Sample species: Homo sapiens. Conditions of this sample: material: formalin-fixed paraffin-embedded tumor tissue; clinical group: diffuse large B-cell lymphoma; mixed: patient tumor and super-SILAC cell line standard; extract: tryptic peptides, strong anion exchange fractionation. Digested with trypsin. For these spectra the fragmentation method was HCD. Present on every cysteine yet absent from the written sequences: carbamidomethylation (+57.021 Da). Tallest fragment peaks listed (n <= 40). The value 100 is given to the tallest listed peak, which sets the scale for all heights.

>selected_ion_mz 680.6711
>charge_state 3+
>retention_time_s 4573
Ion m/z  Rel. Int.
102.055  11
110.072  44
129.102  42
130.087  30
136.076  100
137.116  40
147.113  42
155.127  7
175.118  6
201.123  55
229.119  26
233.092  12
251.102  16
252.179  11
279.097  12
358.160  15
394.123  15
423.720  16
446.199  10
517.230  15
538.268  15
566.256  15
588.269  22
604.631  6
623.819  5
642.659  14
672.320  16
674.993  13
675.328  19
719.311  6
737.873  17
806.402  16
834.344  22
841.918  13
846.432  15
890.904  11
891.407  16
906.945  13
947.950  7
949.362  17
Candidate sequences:
- DLEAHIDSANKN(deam)RDEAIK - high
Share of listed intensity explained: 55% | Backbone bonds with an ion: 8 of 17 | From protein: Myosin-9 (MYH9, P35579) | Species: Homo sapiens
Assigned peaks: imm. E = 102.06 | imm. H = 110.07 | y1-H2O+ = 129.10 | y1-NH3+ = 130.09 | y1+ = 147.11 | a2+ = 201.12 | b2+ = 229.12 | b3+ = 358.16 | y7++ = 423.72 | b5+ = 566.26 | y16+++ = 604.63 | y11++ = 623.82 | y12-H2O++ = 672.32 | p-NH3+++ = 674.99 | p-NH3+++ 13C = 675.33 | y13++ = 737.87 | y14++ = 806.40 | y15++ = 841.92 | y7+ = 846.43 | b16++ = 890.90 | b16++ 13C = 891.41